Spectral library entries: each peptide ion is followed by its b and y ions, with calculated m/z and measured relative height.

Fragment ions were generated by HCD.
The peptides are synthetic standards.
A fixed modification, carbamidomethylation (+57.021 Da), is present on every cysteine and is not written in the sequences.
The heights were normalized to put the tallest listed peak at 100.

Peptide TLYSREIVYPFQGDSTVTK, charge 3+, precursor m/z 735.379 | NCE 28
-----
147.113 ... 10 [y1]
215.139 ... 20 [b2]
248.160 ... 8 [y2]
481.769 ... 8 [b8^2+]
535.309 ... 7 [y5]
540.272 ... 100 [y10^2+]
611.827 ... 7 [b10^2+]
621.336 ... 8 [b5]
621.804 ... 36 [y11^2+]
707.357 ... 85 [y7]
750.378 ... 7 [b6]
835.415 ... 35 [b14^2+]
835.416 ... 35 [y8]
863.462 ... 30 [b7]
962.531 ... 84 [b8]
982.484 ... 28 [y9]
995.499 ... 23 [y17^2+]
1079.537 ... 65 [y10]
1125.594 ... 85 [b9]
1242.600 ... 10 [y11]
1369.715 ... 8 [b11]
-----

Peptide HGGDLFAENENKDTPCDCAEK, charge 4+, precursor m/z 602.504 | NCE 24
-----
147.113 ... 5 [y1]
195.088 ... 1 [b2]
276.155 ... 2 [y2]
314.148 ... 15 [b6^2+]
347.193 ... 2 [y3]
349.666 ... 20 [b7^2+]
367.136 ... 9 [b4]
414.188 ... 6 [b8^2+]
440.170 ... 69 [y7^2+]
471.209 ... 2 [b9^2+]
480.220 ... 100 [b5]
490.694 ... 2 [y8^2+]
507.223 ... 8 [y4]
510.227 ... 7 [b14^3+]
527.549 ... 4 [y13^3+]
535.731 ... 6 [b10^2+]
570.563 ... 2 [y14^3+]
594.242 ... 11 [y15^3+]
612.255 ... 4 [y10^2+]
622.250 ... 12 [y5]
627.289 ... 96 [b6]
643.265 ... 1 [y16^3+]
669.277 ... 24 [y11^2+]
698.326 ... 49 [b7]
714.313 ... 18 [b13^2+]
733.798 ... 16 [y12^2+]
757.316 ... 3 [y20^3+]
764.837 ... 25 [b14^2+]
782.281 ... 23 [y6]
790.819 ... 62 [y13^2+]
827.368 ... 13 [b8]
855.341 ... 41 [y14^2+]
879.333 ... 37 [y7]
890.859 ... 33 [y15^2+]
941.411 ... 2 [b9]
980.381 ... 3 [y8]
1095.408 ... 4 [y9]
-----

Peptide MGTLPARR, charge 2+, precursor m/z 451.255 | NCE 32
-----
175.119 ... 76 [y1]
189.069 ... 30 [b2]
250.159 ... 60 [y4^2+]
290.117 ... 82 [b3]
306.701 ... 23 [y5^2+]
331.220 ... 3 [y2]
357.224 ... 9 [y6^2+]
385.735 ... 32 [y7^2+]
402.257 ... 5 [y3]
403.201 ... 4 [b4]
499.310 ... 100 [y4]
612.394 ... 11 [y5]
727.392 ... 23 [b7]
770.463 ... 19 [y7]
-----

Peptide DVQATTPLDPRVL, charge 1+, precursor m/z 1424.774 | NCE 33
-----
343.161 ... 1 [b3]
387.271 ... 1 [y3]
414.198 ... 1 [b4]
484.324 ... 100 [y4]
515.246 ... 1 [b5]
809.488 ... 1 [y7]
910.536 ... 1 [y8]
1194.611 ... 1 [b11]
1309.747 ... 1 [y12]
-----

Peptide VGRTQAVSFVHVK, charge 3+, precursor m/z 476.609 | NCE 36
-----
147.113 ... 17 [y1]
246.181 ... 13 [y2]
307.174 ... 2 [b6^2+]
313.198 ... 4 [b3]
383.240 ... 44 [y3]
414.246 ... 2 [b4]
482.309 ... 22 [y4]
542.305 ... 50 [b5]
613.342 ... 100 [b6]
629.377 ... 12 [y5]
664.875 ... 12 [y12^2+]
712.410 ... 9 [b7]
716.409 ... 50 [y6]
799.442 ... 3 [b8]
815.477 ... 8 [y7]
946.510 ... 16 [b9]
1045.579 ... 3 [b10]
-----

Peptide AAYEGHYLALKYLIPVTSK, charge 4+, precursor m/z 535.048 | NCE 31
-----
143.081 ... 30 [b2]
147.113 ... 7 [y1]
234.145 ... 11 [y2]
266.160 ... 21 [y5^2+]
306.145 ... 2 [b3]
322.703 ... 2 [y6^2+]
335.193 ... 21 [y3]
434.261 ... 5 [y4]
460.776 ... 2 [y8^2+]
524.824 ... 6 [y9^2+]
531.314 ... 100 [y5]
549.327 ... 3 [y14^3+]
568.335 ... 9 [y15^3+]
609.319 ... 1 [b11^2+]
611.349 ... 9 [y16^3+]
616.884 ... 2 [y11^2+]
644.398 ... 23 [y6]
665.703 ... 38 [y17^3+]
673.426 ... 3 [y12^2+]
689.382 ... 15 [y18^3+]
690.851 ... 5 [b12^2+]
747.393 ... 4 [b13^2+]
754.958 ... 7 [y13^2+]
757.482 ... 18 [y7]
792.331 ... 2 [b7]
803.935 ... 1 [b14^2+]
823.487 ... 2 [y14^2+]
851.998 ... 14 [y15^2+]
905.415 ... 5 [b8]
916.519 ... 8 [y16^2+]
920.545 ... 23 [y8]
976.452 ... 3 [b9]
1048.640 ... 3 [y9]
1089.536 ... 6 [b10]
1161.724 ... 1 [y10]
1232.761 ... 1 [y11]
-----

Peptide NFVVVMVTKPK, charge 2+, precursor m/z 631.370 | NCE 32
-----
147.113 ... 57 [y1]
244.166 ... 41 [y2]
262.119 ... 82 [b2]
361.187 ... 100 [b3]
372.261 ... 15 [y3]
460.255 ... 23 [b4]
473.308 ... 15 [y4]
559.324 ... 15 [b5]
703.417 ... 39 [y6]
802.486 ... 55 [y7]
890.480 ... 10 [b8]
901.554 ... 69 [y8]
1000.622 ... 46 [y9]
-----

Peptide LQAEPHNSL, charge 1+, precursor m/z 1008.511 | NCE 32
-----
242.150 ... 11 [b2]
313.187 ... 9 [b3]
333.177 ... 3 [y3]
442.230 ... 8 [b4]
470.236 ... 18 [y4]
567.289 ... 100 [y5]
676.341 ... 12 [b6]
696.331 ... 4 [y6]
767.368 ... 8 [y7]
790.384 ... 11 [b7]
877.416 ... 10 [b8]
895.427 ... 4 [y8]
-----

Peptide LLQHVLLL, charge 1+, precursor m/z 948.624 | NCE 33
-----
227.175 ... 4 [b2]
245.186 ... 1 [y2]
355.234 ... 12 [b3]
492.293 ... 65 [b4]
591.361 ... 100 [b5]
594.397 ... 10 [y5]
704.445 ... 61 [b6]
722.456 ... 1 [y6]
817.529 ... 23 [b7]
-----

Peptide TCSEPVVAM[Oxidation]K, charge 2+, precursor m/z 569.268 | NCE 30
-----
147.113 ... 17 [y1]
262.086 ... 82 [b2]
294.148 ... 12 [y2]
330.691 ... 12 [y6^2+]
349.118 ... 13 [b3]
365.185 ... 34 [y3]
464.254 ... 21 [y4]
478.160 ... 13 [b4]
518.744 ... 14 [y9^2+]
563.322 ... 7 [y5]
660.375 ... 100 [y6]
789.417 ... 14 [y7]
876.450 ... 98 [y8]
-----

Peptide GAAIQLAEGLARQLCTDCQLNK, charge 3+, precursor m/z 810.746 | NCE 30
-----
129.066 ... 21 [b2]
147.113 ... 12 [y1]
200.103 ... 100 [b3]
261.156 ... 33 [y2]
313.187 ... 57 [b4]
374.240 ... 15 [y3]
441.246 ... 23 [b5]
502.298 ... 4 [y4]
554.330 ... 13 [b6]
576.330 ... 2 [b12^2+]
625.367 ... 5 [b7]
662.329 ... 23 [y5]
718.343 ... 9 [y11^2+]
753.861 ... 16 [y12^2+]
777.356 ... 4 [y6]
810.403 ... 12 [y13^2+]
838.914 ... 47 [y14^2+]
878.404 ... 12 [y7]
903.435 ... 48 [y15^2+]
938.954 ... 99 [y16^2+]
995.496 ... 93 [y17^2+]
1038.434 ... 13 [y8]
1059.525 ... 71 [y18^2+]
1116.067 ... 8 [y19^2+]
1151.586 ... 8 [y20^2+]
-----

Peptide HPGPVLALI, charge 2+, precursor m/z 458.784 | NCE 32
-----
132.102 ... 62 [y1]
235.119 ... 42 [b2]
245.186 ... 29 [y2]
292.140 ... 4 [b3]
301.176 ... 5 [b6^2+]
316.223 ... 1 [y3]
336.695 ... 4 [b7^2+]
389.193 ... 1 [b4]
488.262 ... 30 [b5]
601.346 ... 64 [b6]
672.383 ... 100 [b7]
785.467 ... 22 [b8]
-----

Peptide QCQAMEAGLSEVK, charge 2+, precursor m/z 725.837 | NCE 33
-----
147.113 ... 52 [y1]
246.181 ... 65 [y2]
289.096 ... 73 [b2]
375.224 ... 15 [y3]
417.155 ... 15 [b3]
462.256 ... 61 [y4]
488.192 ... 13 [b4]
575.340 ... 17 [y5]
632.361 ... 74 [y6]
661.808 ... 4 [y12^2+]
703.398 ... 90 [y7]
748.275 ... 4 [b6]
832.441 ... 94 [y8]
963.482 ... 100 [y9]
1034.519 ... 87 [y10]
1162.577 ... 38 [y11]
1304.561 ... 3 [b12]
1322.608 ... 9 [y12]
-----